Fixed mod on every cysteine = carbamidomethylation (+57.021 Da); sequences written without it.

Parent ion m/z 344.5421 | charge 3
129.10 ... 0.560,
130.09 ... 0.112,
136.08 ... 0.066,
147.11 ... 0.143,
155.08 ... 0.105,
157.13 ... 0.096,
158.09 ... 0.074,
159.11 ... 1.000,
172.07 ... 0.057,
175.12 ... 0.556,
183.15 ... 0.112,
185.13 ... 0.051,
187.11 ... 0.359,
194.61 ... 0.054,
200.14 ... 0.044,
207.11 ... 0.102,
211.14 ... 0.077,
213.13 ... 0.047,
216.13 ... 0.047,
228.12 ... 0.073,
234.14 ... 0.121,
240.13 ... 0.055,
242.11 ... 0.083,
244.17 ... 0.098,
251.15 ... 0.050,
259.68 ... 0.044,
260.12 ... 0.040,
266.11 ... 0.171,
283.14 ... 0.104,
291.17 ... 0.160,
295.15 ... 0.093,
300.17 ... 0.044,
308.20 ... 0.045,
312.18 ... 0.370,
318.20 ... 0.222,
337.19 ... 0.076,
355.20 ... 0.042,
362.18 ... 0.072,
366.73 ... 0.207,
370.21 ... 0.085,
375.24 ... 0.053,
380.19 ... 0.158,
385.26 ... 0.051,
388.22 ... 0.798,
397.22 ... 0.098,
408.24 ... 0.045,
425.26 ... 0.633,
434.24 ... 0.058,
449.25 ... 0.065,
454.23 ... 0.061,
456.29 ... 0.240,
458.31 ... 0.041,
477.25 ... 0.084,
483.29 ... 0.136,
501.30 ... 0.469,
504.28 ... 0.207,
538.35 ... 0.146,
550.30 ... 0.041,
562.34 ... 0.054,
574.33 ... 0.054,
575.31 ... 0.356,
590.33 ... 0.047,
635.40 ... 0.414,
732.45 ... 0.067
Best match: WLPPLLHR (0.99)
PTMs: none
Precursor error: -3.0 ppm
Measured neutral mass: 1030.604 Da
Fragment annotation: y1-NH3 = 158.09; y1 = 175.12; y3++ = 213.13; y2-NH3 = 295.15; b2 = 300.17; LPP internal = 308.20; y2 = 312.18; y5++ = 318.20; y6++ = 366.73; b3 = 397.22; y3-NH3 = 408.24; y3 = 425.26; y4 = 538.35; y5 = 635.40; y6 = 732.45

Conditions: Taxonomy: Homo sapiens. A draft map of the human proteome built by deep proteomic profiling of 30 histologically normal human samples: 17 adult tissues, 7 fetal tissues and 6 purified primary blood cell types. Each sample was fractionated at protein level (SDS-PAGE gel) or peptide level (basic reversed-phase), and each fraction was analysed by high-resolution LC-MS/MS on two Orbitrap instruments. Sample conditions: clinical group: histologically normal; time: adult; material: monocytes; extract: basic reversed-phase peptide fractionation; method: basic reversed-phase fractionation, LTQ Orbitrap Elite; fraction: 19. Which fragmentation method? HCD.